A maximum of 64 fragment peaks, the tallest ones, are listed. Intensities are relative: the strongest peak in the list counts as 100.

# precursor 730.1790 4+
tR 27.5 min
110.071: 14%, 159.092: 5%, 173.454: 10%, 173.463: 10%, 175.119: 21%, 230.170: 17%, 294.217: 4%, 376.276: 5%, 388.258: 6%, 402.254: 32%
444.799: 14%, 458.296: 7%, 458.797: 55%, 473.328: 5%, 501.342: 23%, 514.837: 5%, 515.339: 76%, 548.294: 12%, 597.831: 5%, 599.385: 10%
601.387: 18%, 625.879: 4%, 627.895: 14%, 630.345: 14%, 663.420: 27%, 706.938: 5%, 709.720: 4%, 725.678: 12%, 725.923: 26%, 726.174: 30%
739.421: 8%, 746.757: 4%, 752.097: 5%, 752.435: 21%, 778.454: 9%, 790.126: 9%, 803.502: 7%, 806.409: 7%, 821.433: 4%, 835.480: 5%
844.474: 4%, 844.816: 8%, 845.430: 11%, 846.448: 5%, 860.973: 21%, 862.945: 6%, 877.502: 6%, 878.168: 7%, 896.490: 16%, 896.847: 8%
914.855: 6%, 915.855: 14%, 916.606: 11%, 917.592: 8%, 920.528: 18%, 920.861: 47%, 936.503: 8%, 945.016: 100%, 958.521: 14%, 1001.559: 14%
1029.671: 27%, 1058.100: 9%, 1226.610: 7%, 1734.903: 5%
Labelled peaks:
175.119: y1
663.420: y5
778.454: y6
739.421: y10++
860.973: y12++
896.490: y13++
945.016: y14++
630.345: y14+++
1001.559: y15++
1058.100: y16++
294.217: b1++
803.502: b3
402.254: b3++
458.797: b4++
1029.671: b5
515.339: b5++
599.385: b7++
627.895: b8++
752.435: b14+++
790.126: b15+++
844.474: b16+++
877.502: b17+++
936.503: y14-NH3++
725.678: precursor-H2O++++
725.923: precursor-NH3++++
159.092: immonium W
230.170: intact tag
726.174: precursor-NH3++++ M+1
844.816: b16+++ M+1
Potential peptides:
1. (+229.16)-K(+229.16)SELLPAGWNNNK(+229.16)DLYVLR | 0.99
PTMs: a TMT 6/10/11-plex tag on the N-terminus, a TMT 6/10/11-plex tag on K1 and a TMT 6/10/11-plex tag on K13 | Formula: C125[13C]12H220N31[15N]3O35 | Matched intensity: 64% | Backbone bonds with an ion: 14 of 18 | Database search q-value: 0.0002 | Protein: Proteasome inhibitor PI31 subunit (PSMF1, Q92530) | Species: Homo sapiens | Precursor neutral mass: 2916.687 Da | Order not fixed by the main ion series: S2-E3, N10-K13

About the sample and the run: The origin of the sample is Homo sapiens. The sample: material: sperm from semen; clinical group: normal. enzyme=trypsin. Instrument and fragmentation method: Orbitrap Fusion, HCD.